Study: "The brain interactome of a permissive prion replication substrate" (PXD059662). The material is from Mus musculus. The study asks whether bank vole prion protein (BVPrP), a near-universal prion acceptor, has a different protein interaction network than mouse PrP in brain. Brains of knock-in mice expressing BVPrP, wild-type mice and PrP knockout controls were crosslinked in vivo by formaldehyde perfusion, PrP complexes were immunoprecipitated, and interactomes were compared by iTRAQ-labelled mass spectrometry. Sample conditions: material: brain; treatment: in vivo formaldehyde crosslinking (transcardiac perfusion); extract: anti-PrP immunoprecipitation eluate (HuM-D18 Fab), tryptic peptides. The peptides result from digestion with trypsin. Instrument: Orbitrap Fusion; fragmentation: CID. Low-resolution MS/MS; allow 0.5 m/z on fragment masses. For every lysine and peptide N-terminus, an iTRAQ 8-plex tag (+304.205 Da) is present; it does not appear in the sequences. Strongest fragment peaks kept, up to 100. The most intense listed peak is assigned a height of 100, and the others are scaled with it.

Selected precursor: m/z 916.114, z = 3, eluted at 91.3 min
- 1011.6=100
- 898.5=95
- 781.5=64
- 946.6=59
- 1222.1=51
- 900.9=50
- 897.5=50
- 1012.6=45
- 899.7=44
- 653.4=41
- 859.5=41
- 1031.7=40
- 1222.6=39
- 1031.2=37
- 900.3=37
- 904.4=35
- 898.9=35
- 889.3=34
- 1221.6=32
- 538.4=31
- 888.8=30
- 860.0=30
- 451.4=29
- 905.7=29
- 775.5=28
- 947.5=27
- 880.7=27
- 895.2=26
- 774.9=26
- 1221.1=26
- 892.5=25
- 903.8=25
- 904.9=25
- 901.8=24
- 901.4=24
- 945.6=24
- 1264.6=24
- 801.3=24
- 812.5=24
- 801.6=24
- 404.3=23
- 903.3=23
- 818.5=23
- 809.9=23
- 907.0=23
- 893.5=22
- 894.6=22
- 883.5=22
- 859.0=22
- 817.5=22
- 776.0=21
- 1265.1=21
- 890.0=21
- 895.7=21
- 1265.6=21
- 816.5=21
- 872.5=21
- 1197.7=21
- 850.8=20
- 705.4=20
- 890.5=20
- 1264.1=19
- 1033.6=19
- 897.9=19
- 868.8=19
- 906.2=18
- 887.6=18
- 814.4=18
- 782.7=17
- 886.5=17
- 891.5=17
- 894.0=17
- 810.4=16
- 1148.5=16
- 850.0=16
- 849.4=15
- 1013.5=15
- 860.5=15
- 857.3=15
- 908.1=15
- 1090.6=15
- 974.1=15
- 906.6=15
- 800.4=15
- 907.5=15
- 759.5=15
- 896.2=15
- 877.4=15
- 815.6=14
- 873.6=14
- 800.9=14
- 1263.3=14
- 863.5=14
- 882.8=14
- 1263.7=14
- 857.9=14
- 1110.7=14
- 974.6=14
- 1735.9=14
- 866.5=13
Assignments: 451.4 [y1 +K], 538.4 [y2 +S], 653.4 [y3 +D], 781.5 [y4 +Q], 1011.6 [y6 +TE], 1110.7 [y7 +V], 1197.7 [y8 +S], 900.9 [y14^2+], 404.3 [b1 +V], 705.4 [b4 +DN[Deamidated]A], 818.5 [b5 +L], 946.6 [b6 +Q], 1033.6 [b7 +S], 1090.6 [b8 +G], 775.5 [b12^2+], 1735.9 [b14 +SV], 868.8 [b14^2+], 1148.5 [b19^2+], 809.9 [b13-18^2+], 859.5 [b14-18^2+], 974.6 [b16-18^2+], 782.7 [y4 isotope], 947.5 [b6 isotope], 1012.6 [y6 isotope]
Candidate peptides:
1) VDN[Deamidated]ALQSGNSQ[Deamidated]ESVTEQDSK (outside chance)
2) VDN[Deamidated]ALQSGN[Deamidated]SQESVTEQDSK (outside chance)
3) VDNALQ[Deamidated]SGNSQ[Deamidated]ESVTEQDSK (outside chance)
4) VDNALQ[Deamidated]SGN[Deamidated]SQESVTEQDSK (outside chance)
The site of the modification is ambiguous.
Neutral mass: 2745.320 Da